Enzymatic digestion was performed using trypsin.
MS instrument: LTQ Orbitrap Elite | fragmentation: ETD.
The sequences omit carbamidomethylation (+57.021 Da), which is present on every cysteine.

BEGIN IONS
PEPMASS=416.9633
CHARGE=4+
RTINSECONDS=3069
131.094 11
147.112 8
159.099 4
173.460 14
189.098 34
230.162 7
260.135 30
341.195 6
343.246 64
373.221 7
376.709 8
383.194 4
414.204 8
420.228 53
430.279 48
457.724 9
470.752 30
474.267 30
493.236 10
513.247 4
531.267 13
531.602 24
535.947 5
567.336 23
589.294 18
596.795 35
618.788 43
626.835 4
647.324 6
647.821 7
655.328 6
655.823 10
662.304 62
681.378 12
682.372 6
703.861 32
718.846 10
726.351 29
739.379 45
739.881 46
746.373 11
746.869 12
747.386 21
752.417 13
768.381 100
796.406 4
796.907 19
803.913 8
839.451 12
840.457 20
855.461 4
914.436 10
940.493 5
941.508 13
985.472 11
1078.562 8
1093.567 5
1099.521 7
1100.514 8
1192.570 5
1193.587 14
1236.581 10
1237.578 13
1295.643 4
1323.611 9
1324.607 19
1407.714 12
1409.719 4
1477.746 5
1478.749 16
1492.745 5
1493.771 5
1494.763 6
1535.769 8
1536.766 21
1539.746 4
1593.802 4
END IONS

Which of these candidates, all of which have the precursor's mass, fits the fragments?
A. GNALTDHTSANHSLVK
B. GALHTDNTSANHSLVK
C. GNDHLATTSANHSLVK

The answer is GNALTDHTSANHSLVK, option A.

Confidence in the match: 99%
Peak annotations: z1 (131.09), y1 (147.11), c2 (189.10), z2 (230.16), c3 (260.14), z6^2 (341.20), z3 (343.25), c4 (373.22), z7^2 (376.71), c8^2 (414.20), z8^2 (420.23), z4 (430.28), c9^2 (457.72), z9^2 (470.75), c5 (474.27), c10^2 (493.24), z15^3 (531.27), z15^3 13C (531.60), z5 (567.34), c6 (589.29), z11^2 (596.80), c12^2 (618.79), z12^2 (647.32), z12^2 13C (647.82), c13^2 (662.30), z6 (681.38), z13^2 (703.86), c14^2 (718.85), c7 (726.35), z14^2 (739.38), z14^2 13C (739.88), z7 (752.42), c15^2 (768.38), z15^2 (796.41), z8 (839.45), z8+H (840.46), c9 (914.44), z9 (940.49), z9+H (941.51), c10 (985.47), z10+H (1078.56), y10 (1093.57), c11 (1099.52), c11 13C (1100.51), z11 (1192.57), z11+H (1193.59), c12 (1236.58), c12 13C (1237.58), c13 (1323.61), z13+H (1407.71), z14 (1477.75), y14 (1493.77), y14 13C (1494.76), c15 (1535.77)